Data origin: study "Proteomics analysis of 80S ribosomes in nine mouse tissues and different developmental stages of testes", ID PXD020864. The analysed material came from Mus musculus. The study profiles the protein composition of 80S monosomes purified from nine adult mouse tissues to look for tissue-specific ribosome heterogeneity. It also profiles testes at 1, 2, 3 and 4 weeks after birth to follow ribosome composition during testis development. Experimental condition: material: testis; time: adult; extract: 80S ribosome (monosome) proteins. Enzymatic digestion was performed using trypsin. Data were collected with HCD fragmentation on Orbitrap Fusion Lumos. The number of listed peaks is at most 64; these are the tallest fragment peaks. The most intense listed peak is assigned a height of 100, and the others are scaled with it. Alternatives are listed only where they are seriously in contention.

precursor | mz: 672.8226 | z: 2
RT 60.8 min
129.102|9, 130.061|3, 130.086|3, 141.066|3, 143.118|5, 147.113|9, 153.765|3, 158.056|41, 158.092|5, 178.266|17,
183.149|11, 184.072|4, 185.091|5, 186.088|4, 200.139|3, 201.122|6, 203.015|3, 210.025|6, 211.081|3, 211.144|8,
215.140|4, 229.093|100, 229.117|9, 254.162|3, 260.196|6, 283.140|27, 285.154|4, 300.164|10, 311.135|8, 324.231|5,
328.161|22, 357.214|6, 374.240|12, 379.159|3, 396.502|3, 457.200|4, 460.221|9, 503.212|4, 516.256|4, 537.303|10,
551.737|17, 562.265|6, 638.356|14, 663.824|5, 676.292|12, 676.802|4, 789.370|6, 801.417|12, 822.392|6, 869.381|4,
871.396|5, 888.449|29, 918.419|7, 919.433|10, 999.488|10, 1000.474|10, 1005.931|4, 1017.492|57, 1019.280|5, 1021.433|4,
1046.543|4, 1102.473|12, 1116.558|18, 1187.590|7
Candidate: [+43.0058]-NAVESYTYNIK, good
Modified residues: carbamylation on the N-terminus
Formula: C59H89N15O21
Calculated mass: 1343.6357 Da
Error: -3.8 ppm
Precursor neutral mass: 1343.631 Da
Residues whose order the peaks leave open: none
Assigned peaks:
  147.113 y1
  260.196 y2
  374.240 y3
  537.303 y4
  638.356 y5
  801.417 y6
  888.449 y7
  1017.492 y8
  1116.558 y9
  1187.590 y10
  158.056 b1
  229.093 b2
  328.161 b3
  457.200 b4
  129.102 y1-H2O
  130.086 y1-NH3
  357.214 y3-NH3
  999.488 y8-H2O
  211.081 b2-H2O
  311.135 b3-NH3
  130.061 a1
  300.164 a3
  663.824 p-H2O^2+
  201.122 int. VE-CO
  229.117 int. VE
  379.159 int. TYN